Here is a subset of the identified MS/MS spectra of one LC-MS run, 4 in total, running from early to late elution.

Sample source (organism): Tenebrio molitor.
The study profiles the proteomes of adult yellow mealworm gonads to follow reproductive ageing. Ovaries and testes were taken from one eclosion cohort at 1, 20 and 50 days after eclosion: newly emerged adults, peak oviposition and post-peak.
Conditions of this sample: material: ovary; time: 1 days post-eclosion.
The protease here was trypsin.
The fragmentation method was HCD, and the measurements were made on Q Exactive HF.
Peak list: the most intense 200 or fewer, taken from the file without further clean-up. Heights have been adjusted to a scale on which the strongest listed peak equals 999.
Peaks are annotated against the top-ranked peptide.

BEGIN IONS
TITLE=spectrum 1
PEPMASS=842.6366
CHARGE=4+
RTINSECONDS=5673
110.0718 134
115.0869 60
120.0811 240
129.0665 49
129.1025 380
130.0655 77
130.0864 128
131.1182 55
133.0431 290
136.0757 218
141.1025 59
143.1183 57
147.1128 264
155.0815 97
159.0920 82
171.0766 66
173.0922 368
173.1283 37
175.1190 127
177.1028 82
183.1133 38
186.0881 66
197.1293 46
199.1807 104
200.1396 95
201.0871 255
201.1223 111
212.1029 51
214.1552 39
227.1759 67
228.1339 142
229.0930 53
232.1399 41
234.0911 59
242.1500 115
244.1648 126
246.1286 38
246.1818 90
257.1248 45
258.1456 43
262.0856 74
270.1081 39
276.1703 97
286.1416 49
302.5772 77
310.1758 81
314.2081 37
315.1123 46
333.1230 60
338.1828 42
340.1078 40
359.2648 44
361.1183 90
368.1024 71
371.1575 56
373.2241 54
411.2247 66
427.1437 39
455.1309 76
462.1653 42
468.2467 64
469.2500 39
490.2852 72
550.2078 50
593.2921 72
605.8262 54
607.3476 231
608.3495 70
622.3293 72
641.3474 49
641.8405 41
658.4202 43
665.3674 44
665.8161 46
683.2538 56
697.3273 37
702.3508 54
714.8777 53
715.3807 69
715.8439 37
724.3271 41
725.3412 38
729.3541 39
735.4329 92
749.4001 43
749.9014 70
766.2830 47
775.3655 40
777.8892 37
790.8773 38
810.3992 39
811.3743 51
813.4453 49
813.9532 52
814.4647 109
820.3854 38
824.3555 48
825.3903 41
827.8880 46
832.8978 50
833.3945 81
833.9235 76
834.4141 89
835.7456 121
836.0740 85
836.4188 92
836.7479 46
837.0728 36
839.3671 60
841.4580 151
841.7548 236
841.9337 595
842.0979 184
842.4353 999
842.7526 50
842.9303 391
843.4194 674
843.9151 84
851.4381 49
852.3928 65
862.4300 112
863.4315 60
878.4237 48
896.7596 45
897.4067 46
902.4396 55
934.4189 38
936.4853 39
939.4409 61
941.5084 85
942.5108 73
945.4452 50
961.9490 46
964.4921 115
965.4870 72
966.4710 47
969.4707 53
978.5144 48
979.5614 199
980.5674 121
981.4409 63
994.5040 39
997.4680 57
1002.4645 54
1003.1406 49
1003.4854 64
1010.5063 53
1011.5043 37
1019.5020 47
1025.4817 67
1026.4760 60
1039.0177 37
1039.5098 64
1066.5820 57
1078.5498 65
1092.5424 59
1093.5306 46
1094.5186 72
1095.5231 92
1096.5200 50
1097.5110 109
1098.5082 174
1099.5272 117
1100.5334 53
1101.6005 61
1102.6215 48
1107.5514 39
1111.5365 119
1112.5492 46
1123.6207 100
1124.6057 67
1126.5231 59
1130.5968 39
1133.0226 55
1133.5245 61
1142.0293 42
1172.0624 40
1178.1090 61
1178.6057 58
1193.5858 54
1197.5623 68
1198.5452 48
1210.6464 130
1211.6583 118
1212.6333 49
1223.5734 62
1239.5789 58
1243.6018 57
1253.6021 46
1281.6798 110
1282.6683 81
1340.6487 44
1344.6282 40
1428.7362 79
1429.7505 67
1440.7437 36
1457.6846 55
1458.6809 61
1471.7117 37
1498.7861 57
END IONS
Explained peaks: 110.0718 Imm-H, 120.0811 Imm-F, 129.1025 y1-H2O+, 130.0864 y1-NH3+, 133.0431 Imm-C(cam), 136.0757 Imm-Y, 147.1128 y1+, 173.0922 a2+, 201.0871 b2+, 310.1758 y2+, 333.1230 a3+, 361.1183 b3+, 373.2241 PFK internal, 411.2247 y3+, 462.1653 b4+, 490.2852 y8++, 605.8262 y11++, 607.3476 y5+, 608.3495 y5+ isotope, 641.3474 y12++, 714.8777 y13++, 715.3807 y13++ isotope, 735.4329 y6+, 851.4381 y15++, 979.5614 y8+, 980.5674 y8+ isotope, 1002.4645 y27+++, 1066.5820 y9+, 1098.5082 y20-NH3++, 1123.6207 y10+, 1210.6464 y11+, 1211.6583 y11+ isotope, 1281.6798 y12+, 1428.7362 y13+, 1429.7505 y13+ isotope
Likeliest peptide: AEC[+57.0215]TAEQAYEHTDGTC[+57.0215]IFASGSPFKPVTYK picked at isotope +2 (probable)
Source protein: Malic enzyme (GEV33_010636, A0A8J6HDE1)
Organism: Tenebrio molitor

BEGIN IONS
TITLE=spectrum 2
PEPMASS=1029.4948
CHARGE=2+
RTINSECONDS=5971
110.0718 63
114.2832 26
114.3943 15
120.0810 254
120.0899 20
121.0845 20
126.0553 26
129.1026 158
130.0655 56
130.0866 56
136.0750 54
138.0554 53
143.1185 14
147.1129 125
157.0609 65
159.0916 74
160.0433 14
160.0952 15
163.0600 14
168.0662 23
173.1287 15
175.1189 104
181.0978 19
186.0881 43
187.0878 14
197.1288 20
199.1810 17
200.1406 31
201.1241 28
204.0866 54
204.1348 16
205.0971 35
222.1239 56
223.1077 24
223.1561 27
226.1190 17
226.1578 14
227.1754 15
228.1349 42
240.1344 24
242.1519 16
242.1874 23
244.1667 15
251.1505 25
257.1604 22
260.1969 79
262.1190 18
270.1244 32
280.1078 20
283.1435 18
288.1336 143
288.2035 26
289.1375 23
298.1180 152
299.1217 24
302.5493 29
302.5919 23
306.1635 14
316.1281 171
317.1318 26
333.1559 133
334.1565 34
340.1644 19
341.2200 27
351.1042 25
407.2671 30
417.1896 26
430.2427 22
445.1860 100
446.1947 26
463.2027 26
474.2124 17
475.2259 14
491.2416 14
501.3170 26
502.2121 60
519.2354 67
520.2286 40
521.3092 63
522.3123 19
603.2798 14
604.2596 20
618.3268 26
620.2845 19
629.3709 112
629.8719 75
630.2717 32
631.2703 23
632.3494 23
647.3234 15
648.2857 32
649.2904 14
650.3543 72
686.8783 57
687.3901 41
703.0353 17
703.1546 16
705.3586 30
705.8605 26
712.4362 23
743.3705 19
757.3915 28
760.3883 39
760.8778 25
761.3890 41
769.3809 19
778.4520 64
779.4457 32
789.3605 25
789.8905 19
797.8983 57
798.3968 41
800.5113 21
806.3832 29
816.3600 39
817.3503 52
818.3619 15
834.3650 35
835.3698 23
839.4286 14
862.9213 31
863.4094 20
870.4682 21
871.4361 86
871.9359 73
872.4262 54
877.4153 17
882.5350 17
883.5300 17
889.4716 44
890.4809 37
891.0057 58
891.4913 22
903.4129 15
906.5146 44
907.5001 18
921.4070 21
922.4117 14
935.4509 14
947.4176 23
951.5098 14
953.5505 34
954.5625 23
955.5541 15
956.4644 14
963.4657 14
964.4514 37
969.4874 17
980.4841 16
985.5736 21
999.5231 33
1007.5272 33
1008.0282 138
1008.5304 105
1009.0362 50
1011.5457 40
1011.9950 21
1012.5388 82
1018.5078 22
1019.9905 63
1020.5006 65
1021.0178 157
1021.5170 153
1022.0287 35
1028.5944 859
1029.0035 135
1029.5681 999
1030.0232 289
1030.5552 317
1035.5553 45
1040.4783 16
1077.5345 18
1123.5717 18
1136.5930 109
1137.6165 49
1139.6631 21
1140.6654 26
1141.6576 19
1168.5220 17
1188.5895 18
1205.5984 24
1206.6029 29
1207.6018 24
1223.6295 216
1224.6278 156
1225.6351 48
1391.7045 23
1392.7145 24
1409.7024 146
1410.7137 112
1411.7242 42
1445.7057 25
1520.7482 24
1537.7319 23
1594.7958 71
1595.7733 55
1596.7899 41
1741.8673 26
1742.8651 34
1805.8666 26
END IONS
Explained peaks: 120.0810 Imm-F, 121.0845 Imm-F isotope, 129.1026 y1-H2O+, 130.0866 y1-NH3+, 147.1129 y1+, 159.0916 Imm-W, 160.0952 Imm-W isotope, 186.0881 GQ internal, 205.0971 FG internal, 242.1874 y2-H2O+, 257.1604 QK internal, 260.1969 y2+, 262.1190 NF internal, 288.1336 a2+, 289.1375 a2+ isotope, 298.1180 b2-H2O+, 299.1217 b2-H2O+ isotope, 306.1635 WF-CO internal, 316.1281 b2+, 317.1318 b2+ isotope, 333.1559 FGQ internal, 334.1565 WF internal, 407.2671 y3+, 445.1860 b3-H2O+, 463.2027 b3+, 502.2121 b4-H2O+, 519.2354 WFGQ internal, 520.2286 b4+, 521.3092 y4+, 522.3123 y4+ isotope, 620.2845 a5+, 630.2717 b5-H2O+, 631.2703 b5-H2O+ isotope, 632.3494 y5-H2O+, 648.2857 b5+, 649.2904 b5+ isotope, 650.3543 y5+, 705.3586 y11++, 705.8605 y11++ isotope, 760.3883 y12-H2O++, 760.8778 y12-NH3++, 769.3809 y12++, 778.4520 y6+, 797.8983 y13++, 798.3968 y13++ isotope, 816.3600 b6-H2O+, 817.3503 b13-NH3++, 834.3650 b6+, 835.3698 b6+ isotope, 862.9213 y14-NH3++, 871.4361 y14++, 871.9359 y14++ isotope, 889.4716 y7-NH3+, 890.4809 y7-NH3+ isotope, 891.4913 y7-NH3+ 2nd isotope, 906.5146 y7+, 921.4070 b7+, 922.4117 b7+ isotope, 947.4176 b15-NH3++, 1018.5078 y8-NH3+, 1019.9905 p-H2O++, 1020.5006 p-H2O++ isotope, 1029.0035 p++, 1035.5553 y8+, 1136.5930 y9+, 1205.5984 y10-H2O+, 1206.6029 y10-NH3+, 1207.6018 y10-NH3+ isotope, 1223.6295 y10+, 1224.6278 y10+ isotope, 1225.6351 y10+ 2nd isotope, 1391.7045 y11-H2O+, 1392.7145 y11-H2O+ isotope, 1409.7024 y11+, 1410.7137 y11+ isotope, 1411.7242 y11+ 2nd isotope, 1520.7482 y12-NH3+, 1594.7958 y13+, 1741.8673 y14+, 1742.8651 y14+ isotope
Likeliest peptide: EWFGQWSTEQKENFLK picked at isotope +1 (confident)
Source protein: Uncharacterized protein (GEV33_004996, A0A8J6LF83)
Organism: Tenebrio molitor

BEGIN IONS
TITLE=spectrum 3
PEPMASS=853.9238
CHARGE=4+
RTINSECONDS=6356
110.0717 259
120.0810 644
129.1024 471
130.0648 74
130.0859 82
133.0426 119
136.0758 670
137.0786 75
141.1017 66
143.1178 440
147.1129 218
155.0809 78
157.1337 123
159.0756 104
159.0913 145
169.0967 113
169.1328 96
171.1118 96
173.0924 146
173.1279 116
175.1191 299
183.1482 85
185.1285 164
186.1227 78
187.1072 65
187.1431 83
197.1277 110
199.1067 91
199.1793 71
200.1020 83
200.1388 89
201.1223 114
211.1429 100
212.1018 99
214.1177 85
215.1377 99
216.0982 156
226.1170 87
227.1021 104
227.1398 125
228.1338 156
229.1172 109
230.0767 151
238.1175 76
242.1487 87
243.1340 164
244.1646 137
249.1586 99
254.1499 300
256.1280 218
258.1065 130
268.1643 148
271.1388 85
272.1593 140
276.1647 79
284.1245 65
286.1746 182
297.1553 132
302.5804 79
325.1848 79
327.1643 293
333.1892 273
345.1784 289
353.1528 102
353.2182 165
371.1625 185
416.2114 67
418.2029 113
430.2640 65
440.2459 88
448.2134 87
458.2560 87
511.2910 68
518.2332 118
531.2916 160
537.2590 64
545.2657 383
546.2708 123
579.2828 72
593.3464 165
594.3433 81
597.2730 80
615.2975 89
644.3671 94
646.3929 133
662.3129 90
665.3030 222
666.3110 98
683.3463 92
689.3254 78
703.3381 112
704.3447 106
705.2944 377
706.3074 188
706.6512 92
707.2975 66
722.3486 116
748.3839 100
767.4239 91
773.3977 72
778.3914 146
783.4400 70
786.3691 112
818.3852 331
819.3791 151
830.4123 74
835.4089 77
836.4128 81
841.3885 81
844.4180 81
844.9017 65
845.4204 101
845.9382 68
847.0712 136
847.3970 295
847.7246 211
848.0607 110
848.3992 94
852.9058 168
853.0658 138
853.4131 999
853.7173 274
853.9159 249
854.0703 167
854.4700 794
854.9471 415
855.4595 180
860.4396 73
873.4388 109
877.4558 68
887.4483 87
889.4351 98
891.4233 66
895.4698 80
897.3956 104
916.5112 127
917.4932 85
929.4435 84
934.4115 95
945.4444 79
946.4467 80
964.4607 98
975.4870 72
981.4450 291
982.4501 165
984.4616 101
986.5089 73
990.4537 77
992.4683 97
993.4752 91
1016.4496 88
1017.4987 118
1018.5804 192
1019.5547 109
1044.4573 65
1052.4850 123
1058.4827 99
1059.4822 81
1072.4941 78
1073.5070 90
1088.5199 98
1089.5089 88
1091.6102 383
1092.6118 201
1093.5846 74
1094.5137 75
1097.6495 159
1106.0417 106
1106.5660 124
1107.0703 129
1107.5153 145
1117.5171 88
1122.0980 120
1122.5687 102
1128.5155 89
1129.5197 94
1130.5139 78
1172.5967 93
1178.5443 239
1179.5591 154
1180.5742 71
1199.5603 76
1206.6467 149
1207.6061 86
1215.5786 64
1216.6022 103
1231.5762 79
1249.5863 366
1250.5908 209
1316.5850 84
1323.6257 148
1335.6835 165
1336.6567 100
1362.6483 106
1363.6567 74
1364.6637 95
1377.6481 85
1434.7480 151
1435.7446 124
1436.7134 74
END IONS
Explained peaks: 120.0810 Imm-F, 133.0426 Imm-C(cam), 136.0758 Imm-Y, 137.0786 Imm-Y isotope, 175.1191 y1+, 216.0982 y4-NH3++, 228.1338 VGA internal, 254.1499 PVG internal, 268.1643 GLP internal, 276.1647 y2+, 297.1553 PAQ internal, 325.1848 PVGA internal, 327.1643 QPT internal, 333.1892 y3+, 353.1528 y6++, 448.2134 y4+, 518.2332 y9-NH3++, 545.2657 y5+, 546.2708 y5+ isotope, 593.3464 b5+, 705.2944 y6+, 706.3074 y12-H2O++, 818.3852 y7+, 981.4450 y8+, 982.4501 y8+ isotope, 1018.5804 b10+, 1052.4850 y9+, 1094.5137 y30+++, 1106.0417 b21++, 1199.5603 y10+
Likeliest peptide: KFFGLPVGATPAQPTKENPDDFAYLC[+57.0215]PDGTR picked at isotope +3 (probable)
Source protein: Transferrin-like domain-containing protein (GEV33_008718, A0A8J6LC27)
Organism: Tenebrio molitor

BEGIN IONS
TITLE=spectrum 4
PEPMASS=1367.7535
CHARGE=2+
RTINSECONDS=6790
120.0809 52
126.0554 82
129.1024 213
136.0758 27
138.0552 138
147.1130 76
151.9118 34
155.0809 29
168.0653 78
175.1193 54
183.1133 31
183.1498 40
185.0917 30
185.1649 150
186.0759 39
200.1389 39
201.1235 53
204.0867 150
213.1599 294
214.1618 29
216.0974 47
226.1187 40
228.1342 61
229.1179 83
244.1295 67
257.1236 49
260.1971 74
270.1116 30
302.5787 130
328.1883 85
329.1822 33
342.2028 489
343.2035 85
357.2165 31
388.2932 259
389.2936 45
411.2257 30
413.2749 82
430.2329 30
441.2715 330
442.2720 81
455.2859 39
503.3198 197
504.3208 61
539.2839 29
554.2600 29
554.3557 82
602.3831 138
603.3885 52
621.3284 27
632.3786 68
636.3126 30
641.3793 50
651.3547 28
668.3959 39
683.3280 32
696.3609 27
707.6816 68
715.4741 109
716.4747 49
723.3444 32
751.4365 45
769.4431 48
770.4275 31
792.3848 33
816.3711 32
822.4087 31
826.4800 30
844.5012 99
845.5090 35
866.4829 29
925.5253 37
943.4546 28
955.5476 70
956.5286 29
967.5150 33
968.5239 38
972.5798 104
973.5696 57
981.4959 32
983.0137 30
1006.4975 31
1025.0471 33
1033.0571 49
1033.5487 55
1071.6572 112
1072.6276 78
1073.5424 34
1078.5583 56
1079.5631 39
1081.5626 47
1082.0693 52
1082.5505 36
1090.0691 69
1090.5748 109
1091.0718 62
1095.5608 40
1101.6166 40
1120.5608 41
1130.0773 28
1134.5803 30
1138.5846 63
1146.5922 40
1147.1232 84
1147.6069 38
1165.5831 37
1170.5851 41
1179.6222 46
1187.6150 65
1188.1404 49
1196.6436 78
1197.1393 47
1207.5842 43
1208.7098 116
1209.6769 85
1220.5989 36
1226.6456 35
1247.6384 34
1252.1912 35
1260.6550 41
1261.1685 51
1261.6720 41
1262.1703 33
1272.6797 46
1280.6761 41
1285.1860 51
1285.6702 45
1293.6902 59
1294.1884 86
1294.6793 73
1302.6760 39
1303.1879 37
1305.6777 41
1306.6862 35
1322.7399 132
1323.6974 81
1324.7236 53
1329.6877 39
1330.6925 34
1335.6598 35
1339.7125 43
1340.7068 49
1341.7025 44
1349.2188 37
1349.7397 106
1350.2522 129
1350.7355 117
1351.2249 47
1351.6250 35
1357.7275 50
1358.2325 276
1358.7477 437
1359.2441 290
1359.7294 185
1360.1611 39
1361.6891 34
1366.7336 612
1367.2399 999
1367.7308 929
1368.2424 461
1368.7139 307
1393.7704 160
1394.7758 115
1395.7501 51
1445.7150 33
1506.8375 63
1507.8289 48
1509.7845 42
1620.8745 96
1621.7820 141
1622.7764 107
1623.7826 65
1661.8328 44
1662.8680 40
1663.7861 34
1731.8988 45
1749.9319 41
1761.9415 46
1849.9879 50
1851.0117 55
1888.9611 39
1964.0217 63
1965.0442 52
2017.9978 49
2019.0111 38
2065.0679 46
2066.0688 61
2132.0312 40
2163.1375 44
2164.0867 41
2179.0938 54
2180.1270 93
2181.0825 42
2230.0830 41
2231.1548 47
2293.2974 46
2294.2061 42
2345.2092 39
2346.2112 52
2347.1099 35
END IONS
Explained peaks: 129.1024 y1-H2O+, 147.1130 y1+, 185.1649 a2+, 200.1389 LN-CO internal, 201.1235 VE-CO internal, 213.1599 b2+, 214.1618 b2+ isotope, 216.0974 NT internal, 228.1342 LN internal, 229.1179 VE internal, 244.1295 DK internal, 260.1971 y2+, 328.1883 VEV internal, 329.1822 LNT internal, 342.2028 b3+, 343.2035 b3+ isotope, 388.2932 y3+, 389.2936 y3+ isotope, 413.2749 a4+, 441.2715 b4+, 442.2720 b4+ isotope, 503.3198 y4+, 504.3208 y4+ isotope, 554.3557 b5+, 602.3831 y5+, 603.3885 y5+ isotope, 668.3959 b6+, 715.4741 y6+, 716.4747 y6+ isotope, 751.4365 b7-H2O+, 769.4431 b7+, 844.5012 y7+, 845.5090 y7+ isotope, 866.4829 y15-NH3++, 925.5253 y16++, 955.5476 y8-NH3+, 967.5150 b9-NH3+, 968.5239 b9-NH3+ isotope, 972.5798 y8+, 1033.0571 y18++, 1071.6572 y9+, 1081.5626 y19-NH3++, 1082.0693 y19-NH3++ isotope, 1090.0691 y19++, 1090.5748 y19++ isotope, 1091.0718 y19++ 2nd isotope, 1095.5608 b10-NH3+, 1187.6150 y21-NH3++, 1208.7098 y10+, 1226.6456 b11+, 1260.6550 y22++, 1285.1860 b23-NH3++, 1293.6902 b23++, 1294.1884 b23++ isotope, 1294.6793 b23++ 2nd isotope, 1322.7399 y11+, 1339.7125 b12+, 1340.7068 b12+ isotope, 1341.7025 b12+ 2nd isotope, 1357.7275 p-H2O++, 1358.2325 p-NH3++, 1393.7704 y12+, 1394.7758 y12+ isotope, 1506.8375 y13+, 1507.8289 y13+ isotope, 1620.8745 y14+, 1661.8328 b15+, 1849.9879 y16+, 1888.9611 b17+, 1964.0217 y17+, 2017.9978 b18+, 2019.0111 b18+ isotope, 2065.0679 y18+, 2066.0688 y18+ isotope, 2345.2092 b21+, 2346.2112 b21+ isotope
Likeliest peptide: IVEVLNTNTQNLANHVQEIVDKLK picked at isotope +2 (confident)